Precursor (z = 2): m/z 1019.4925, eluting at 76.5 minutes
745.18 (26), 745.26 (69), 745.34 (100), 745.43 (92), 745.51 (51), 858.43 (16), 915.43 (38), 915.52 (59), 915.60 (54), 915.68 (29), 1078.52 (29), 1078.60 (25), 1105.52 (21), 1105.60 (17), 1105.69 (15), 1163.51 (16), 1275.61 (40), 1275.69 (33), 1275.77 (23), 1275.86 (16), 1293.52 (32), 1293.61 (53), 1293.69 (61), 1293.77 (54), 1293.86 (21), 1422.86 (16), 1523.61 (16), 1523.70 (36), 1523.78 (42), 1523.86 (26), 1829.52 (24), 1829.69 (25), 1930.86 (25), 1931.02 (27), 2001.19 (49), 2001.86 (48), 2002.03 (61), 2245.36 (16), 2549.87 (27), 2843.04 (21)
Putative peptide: NSLSLTENTYGIYTGYNK
Chance of being right: 90%
Monoisotopic mass: 2036.9691 Da
Mass error: +0.7 ppm
Intensity explained: 22%
Backbone bonds with an ion: 6 of 17
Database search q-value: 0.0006
Measured neutral mass: 2036.970 Da
Peptide ends: one end was not made by the enzyme
Residues whose order the peaks leave open: N1-L5, N8-T9, I12-K18
Peak identities: 915.52 -> y8, 1293.77 -> y11, 1523.78 -> y13, 1275.61 -> b12-H2O, 1078.52 -> y9, 745.18 -> y6 or b7, 1105.52 -> b10-H2O, 858.43 -> y7, 1422.86 -> y12, 1163.51 -> b11-NH3

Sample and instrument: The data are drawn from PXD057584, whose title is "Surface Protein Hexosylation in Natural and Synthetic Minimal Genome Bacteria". Species listed for the study: Mycoplasmoides genitalium G37 and Mycoplasma mycoides subsp. capri str. GM12. Proteins were digested with trypsin. The mass spectrometer was LTQ Orbitrap Velos Pro. Expect fragment mass errors of up to 0.5 m/z.